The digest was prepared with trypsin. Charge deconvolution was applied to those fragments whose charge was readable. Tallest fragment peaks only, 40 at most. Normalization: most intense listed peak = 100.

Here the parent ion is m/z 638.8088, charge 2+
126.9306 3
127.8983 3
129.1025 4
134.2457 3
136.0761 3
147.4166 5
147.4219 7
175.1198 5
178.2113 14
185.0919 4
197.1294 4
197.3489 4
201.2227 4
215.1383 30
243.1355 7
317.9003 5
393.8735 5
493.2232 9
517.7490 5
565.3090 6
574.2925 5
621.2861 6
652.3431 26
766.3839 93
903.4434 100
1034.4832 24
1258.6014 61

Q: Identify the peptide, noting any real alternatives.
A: ELMHNSYNLR (prob. 99%)

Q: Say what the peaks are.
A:
imm(Y): 136.0761
y1: 175.1198
a2: 215.1383
b2: 243.1355
b4-H2O: 493.2232
y8++: 517.7490
y4: 565.3090
y9++: 574.2925
y5: 652.3431
y6: 766.3839
y7: 903.4434
y8: 1034.4832

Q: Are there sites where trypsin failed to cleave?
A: The peptide contains none.

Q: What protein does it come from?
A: Uncharacterized protein LOC113495269 isoform X1 (LOC113495269, A0A7E5VN75, Trichoplusia ni), residues 395 to 404.

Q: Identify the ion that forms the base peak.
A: The identity of the m/z 903.4434 peak is y7: the last 7 residues (HNSYNLR), charge 1+.